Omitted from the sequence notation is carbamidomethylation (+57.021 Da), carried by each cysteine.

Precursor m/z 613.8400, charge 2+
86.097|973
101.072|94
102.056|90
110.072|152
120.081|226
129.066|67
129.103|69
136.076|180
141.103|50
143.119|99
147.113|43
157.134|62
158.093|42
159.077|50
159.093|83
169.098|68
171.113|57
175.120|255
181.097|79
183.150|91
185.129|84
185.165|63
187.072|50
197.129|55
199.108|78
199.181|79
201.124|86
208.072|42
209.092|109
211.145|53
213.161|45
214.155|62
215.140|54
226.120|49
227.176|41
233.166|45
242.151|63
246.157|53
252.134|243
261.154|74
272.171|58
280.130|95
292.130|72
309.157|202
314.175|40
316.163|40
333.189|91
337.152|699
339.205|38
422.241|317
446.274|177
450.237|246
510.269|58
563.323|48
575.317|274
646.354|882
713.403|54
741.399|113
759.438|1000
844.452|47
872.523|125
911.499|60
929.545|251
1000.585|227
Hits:
1) EPAGLLAELSAR (prob. 99%)
Chemical formula: C53H91N15O18
Theoretical neutral mass: 1225.6667 Da
Precursor mass error: -1.0 ppm
Share of listed intensity explained: 72%
Bonds covered: 10 of 11
Taxon: Streptomyces rimosus
Neutral mass: 1225.665 Da
Annotation: y1 (175.120), y2 (246.157), y3 (333.189), y4 (446.274), y5 (575.317), y6 (646.354), y7 (759.438), y8 (872.523), y9 (929.545), y10 (1000.585), y1-17 (158.093), y3-17 (316.163), b2-18 (209.092), b3-18 (280.130), b4-18 (337.152), b5-18 (450.237), b6-18 (563.323), a1 (102.056), a2 (199.108), internal-AG-28 (101.072), internal-AG (129.066), internal-PA-28 (141.103), internal-GL-28 (143.119), internal-LA-28 (157.134), internal-SA (159.077), internal-PA (169.098), internal-GL (171.113), internal-LA (185.129), internal-LL-28 (199.181), internal-LS (201.124), internal-PAG (226.120), internal-LL (227.176), internal-AGL (242.151), internal-LAE (314.175), internal-PAGL (339.205), immonium L/I (86.097)

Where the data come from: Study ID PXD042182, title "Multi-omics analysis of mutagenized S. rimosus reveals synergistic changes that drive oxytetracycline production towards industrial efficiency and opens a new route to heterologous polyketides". Sample source (organism): Streptomyces rimosus subsp. rimosus. Experimental condition: material: cells. Digested with trypsin. Acquired on Q Exactive HF. Note that fragments of known charge are reported as if singly charged.